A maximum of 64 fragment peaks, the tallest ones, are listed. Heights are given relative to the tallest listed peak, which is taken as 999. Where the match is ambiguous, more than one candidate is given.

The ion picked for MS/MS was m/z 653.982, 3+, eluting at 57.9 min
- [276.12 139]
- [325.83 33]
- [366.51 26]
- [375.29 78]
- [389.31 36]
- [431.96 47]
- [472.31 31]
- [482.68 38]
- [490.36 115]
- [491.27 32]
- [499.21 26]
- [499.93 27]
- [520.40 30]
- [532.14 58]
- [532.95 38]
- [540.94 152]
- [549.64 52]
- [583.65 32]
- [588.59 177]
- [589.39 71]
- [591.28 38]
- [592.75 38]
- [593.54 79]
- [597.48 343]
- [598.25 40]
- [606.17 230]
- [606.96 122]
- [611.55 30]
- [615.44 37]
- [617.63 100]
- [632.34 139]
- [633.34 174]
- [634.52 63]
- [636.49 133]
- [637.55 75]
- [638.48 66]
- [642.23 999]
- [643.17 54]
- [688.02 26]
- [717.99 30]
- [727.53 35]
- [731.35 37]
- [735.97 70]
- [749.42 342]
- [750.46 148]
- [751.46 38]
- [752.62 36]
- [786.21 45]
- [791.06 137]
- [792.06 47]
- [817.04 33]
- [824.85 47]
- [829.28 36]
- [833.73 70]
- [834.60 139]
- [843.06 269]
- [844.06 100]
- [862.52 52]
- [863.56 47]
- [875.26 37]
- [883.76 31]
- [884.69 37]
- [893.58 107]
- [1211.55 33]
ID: DLHNMQNGSTLVC[+57.0215]TLTR (0.99)
PTMs: carbamidomethylation on C13 | Chemical formula: C79H134N26O28S2 | Matched intensity: 41% | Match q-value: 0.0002 | Source protein: Methylcytosine dioxygenase TET2 (TET2, Q6N021) | Taxon: Homo sapiens
Peak annotations:
- y2, 276.12
- y3, 389.31
- y4-H2O, 472.31
- y4, 490.36
- y4 M+1, 491.27
- b9^2, 499.21
- b10-H2O^2, 540.94
- b11-H2O^2, 597.48
- b11^2, 606.17
- y5-H2O, 632.34
- y5-NH3, 633.34
- y5-NH3 M+1, 634.52
- b13^2, 735.97
- y6, 749.42
- y6 M+1, 750.46
- b15^2, 843.06
- y7, 862.52
- b16^2, 893.58
- b11, 1211.55

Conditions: Digestion enzyme: trypsin. Spectra were recorded on LTQ Orbitrap Elite using CID fragmentation. Fragment masses are of low resolution, good to about 0.5 m/z.